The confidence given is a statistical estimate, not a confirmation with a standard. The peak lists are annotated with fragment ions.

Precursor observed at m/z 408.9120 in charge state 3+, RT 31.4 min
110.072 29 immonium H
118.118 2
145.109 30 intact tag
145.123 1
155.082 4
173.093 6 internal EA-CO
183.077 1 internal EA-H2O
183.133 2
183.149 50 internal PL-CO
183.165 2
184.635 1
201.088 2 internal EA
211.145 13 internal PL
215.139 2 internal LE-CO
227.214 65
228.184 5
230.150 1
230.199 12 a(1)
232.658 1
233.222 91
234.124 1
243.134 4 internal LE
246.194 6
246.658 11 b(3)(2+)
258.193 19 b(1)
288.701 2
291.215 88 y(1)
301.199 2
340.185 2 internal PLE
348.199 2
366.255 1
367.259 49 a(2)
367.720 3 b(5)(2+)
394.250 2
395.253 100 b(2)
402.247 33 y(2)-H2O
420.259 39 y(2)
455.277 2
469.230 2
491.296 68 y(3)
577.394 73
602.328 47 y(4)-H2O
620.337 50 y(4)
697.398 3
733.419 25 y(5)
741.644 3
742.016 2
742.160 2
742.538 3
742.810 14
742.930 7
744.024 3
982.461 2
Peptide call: (+144.10)-LHPLEAEK(+144.10) - 99%
Molecular formula: C50[13C]6H93N13[15N]2O15 | Precursor mass error: +2.0 ppm | Intensity explained: 69% | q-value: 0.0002

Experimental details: Species of origin: Neisseria gonorrhoeae. Sample conditions: material: cells; medium: GC agar; time: 20 h growth; extract: whole-cell lysate, tryptic peptides; itraq channels: reference strain ATCC 49226 (114) and three cephalosporin-resistant clinical isolates (115, 116, 117). Proteolysis: trypsin. Instrument for these spectra: Q Exactive.